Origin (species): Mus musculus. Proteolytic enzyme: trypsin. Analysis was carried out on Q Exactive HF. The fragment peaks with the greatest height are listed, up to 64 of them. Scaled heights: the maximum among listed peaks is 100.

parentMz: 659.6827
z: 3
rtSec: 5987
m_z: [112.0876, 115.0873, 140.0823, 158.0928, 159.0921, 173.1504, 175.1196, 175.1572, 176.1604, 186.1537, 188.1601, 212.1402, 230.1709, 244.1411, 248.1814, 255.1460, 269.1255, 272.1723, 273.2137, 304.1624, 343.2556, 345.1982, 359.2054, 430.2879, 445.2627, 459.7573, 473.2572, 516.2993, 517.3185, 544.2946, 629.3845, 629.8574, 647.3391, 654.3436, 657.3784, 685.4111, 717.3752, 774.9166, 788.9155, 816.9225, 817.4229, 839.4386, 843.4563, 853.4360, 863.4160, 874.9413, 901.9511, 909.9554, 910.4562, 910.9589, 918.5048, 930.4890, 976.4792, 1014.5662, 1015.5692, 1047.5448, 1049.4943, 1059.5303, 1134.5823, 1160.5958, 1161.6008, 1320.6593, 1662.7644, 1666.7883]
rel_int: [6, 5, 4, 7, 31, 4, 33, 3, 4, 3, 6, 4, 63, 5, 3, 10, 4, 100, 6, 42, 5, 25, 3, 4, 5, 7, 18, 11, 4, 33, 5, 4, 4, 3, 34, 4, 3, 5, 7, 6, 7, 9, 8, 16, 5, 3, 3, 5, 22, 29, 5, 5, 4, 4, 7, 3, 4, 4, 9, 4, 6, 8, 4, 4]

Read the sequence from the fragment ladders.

The precursor, m/z 659.6827 with charge state 3+, has neutral mass 1976.026 Da.

Stepping through the y ions from the C-terminus, beginning from water plus a proton (19.018):
y1 175.1196: +156.1018 = R
y2 272.1723: +97.0527 = P
y ion 918.5048: +646.3325 = a gap, left open
y ion 1047.5448: +129.0400 = E
y ion 1134.5823: +87.0375 = S
y ion 1320.6593: +186.0770 = W
Remaining mass between the last y ion and MH+: 656.37 = a gap, left open

The b ions, taken from the N-terminus, build up from a proton (1.007):
b1 345.1982: +344.1909 = D with the terminal +229.16
b2 473.2572: +128.0590 = Q
b3 544.2946: +71.0374 = A
b4 657.3784: +113.0838 = L/I
b5 843.4563: +186.0779 = W
b6 930.4890: +87.0327 = S
b7 1059.5303: +129.0413 = E

These singly charged ions give only part of the sequence: (+229.16)-DQALWSE[646.3325 Da]PR. Each L may be isoleucine.

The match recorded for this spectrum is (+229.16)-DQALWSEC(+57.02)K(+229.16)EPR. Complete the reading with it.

C(+57.02)K(+229.16)E accounts for the 646.3325 gap (calc. 646.331).
Its calculated mass is 1976.019 Da, and the precursor gives 1976.026.

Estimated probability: 99%
Peak annotations:
- R-NH3 immonium, 112.0876
- y1-NH3, 158.0928
- W immonium, 159.0921
- y1, 175.1196
- cleaved tag, 230.1709
- y2-NH3, 255.1460
- y2, 272.1723
- b1, 345.1982
- a2, 445.2627
- y5^2, 459.7573
- b2, 473.2572
- a3, 516.2993
- b3, 544.2946
- a4, 629.3845
- internal EC(+57.02)K(+229.16), 647.3391
- b4, 657.3784
- y9^2, 717.3752
- b9^2, 788.9155
- y11^2, 816.9225
- y11^2 isotope, 817.4229
- b5, 843.4563
- b10^2, 853.4360
- y5, 918.5048
- b6, 930.4890
- y6, 1047.5448
- b7, 1059.5303
- y7, 1134.5823
- y8, 1320.6593